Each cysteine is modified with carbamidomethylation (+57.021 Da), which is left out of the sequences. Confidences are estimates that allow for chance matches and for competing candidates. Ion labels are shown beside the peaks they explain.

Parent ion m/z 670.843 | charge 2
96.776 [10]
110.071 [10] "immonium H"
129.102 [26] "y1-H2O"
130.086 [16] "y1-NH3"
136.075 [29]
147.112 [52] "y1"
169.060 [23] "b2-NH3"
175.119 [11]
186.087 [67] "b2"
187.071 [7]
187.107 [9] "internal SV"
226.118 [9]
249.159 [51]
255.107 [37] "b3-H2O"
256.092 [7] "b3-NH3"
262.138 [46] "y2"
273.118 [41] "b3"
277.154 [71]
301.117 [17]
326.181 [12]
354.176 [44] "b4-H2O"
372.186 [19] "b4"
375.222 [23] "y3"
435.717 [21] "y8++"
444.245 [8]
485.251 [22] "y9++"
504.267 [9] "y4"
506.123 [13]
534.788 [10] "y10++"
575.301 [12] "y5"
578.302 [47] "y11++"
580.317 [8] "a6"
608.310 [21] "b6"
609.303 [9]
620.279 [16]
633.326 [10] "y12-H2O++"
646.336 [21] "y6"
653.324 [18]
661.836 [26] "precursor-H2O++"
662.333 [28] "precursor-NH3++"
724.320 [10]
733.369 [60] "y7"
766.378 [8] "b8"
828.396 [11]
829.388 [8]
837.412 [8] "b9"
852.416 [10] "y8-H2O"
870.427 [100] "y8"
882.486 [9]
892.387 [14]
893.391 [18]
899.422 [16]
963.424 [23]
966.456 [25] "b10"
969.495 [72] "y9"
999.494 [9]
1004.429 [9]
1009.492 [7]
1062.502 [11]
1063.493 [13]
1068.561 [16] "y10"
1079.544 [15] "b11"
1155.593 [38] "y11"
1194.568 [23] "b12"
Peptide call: GQSVVHSAAELDK
Confidence: 0.99
Next best: n/a
Modified residues: none
Elemental formula: C56H93N17O21
Calculated mass: 1339.6732 Da
Matched intensity: 70%
Backbone bonds with an ion: 11 of 12
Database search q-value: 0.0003
Precursor neutral mass: 1339.671 Da

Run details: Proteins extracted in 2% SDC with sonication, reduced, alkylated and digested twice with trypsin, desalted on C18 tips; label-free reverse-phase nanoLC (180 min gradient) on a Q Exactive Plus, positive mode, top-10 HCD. Sample conditions: organism: Synechococcus; treatment: cyanophage infection. The proteins underwent trypsin digestion. Peptides were fragmented with HCD.